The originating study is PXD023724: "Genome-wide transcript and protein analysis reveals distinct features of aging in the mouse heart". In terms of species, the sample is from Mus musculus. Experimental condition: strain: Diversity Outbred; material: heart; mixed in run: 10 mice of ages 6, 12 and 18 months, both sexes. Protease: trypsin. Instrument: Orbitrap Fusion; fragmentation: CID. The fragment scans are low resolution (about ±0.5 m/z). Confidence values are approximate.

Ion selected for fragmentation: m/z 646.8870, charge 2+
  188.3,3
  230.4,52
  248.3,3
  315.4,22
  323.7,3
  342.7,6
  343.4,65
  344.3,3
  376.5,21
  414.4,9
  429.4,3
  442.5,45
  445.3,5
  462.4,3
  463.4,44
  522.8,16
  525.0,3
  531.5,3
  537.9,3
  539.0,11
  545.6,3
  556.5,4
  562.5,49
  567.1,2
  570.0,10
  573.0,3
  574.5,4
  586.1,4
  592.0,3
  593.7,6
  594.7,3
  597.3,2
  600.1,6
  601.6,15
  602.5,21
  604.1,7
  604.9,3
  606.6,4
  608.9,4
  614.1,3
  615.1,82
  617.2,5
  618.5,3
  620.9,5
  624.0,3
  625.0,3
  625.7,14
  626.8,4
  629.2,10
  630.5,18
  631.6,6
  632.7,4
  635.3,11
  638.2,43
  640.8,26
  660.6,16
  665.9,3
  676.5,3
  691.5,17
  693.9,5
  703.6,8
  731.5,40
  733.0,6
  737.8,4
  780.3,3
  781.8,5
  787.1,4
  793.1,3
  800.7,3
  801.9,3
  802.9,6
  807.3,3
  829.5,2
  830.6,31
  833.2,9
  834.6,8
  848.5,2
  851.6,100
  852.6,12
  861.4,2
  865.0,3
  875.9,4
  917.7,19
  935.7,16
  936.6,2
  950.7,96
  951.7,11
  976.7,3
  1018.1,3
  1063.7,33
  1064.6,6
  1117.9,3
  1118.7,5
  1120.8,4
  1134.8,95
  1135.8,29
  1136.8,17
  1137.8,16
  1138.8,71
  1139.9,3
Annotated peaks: a1 at 315.4, b1 at 343.4, y1 at 376.5, a2 at 414.4, b2 at 442.5, y2 at 463.4, y3 at 562.5, a3 at 574.5, b3 at 602.5, parent-H2O++ at 638.2, y4 at 691.5, b4 at 731.5, b5 at 830.6, y5-NH3 at 834.6, y5 at 851.6, y5 iso1 at 852.6, b6 at 917.7, y6 at 950.7, y6 iso1 at 951.7
Peptide: (tmt)-LVC(cam)EVSK(tmt)
Posterior probability: 0.99
Modified residues: a TMT 6/10/11-plex tag on the N-terminus, carbamidomethylation on C3 and a TMT 6/10/11-plex tag on K7
Molecular formula: C51[13C]8H103N11[15N]2O16S
Precursor error: +1.5 ppm
Matched intensity: 45%
Bond coverage: 6 of 6
Protein's organism: Mus musculus
Measured neutral mass: 1291.759 Da
Order not fixed by the main ion series: none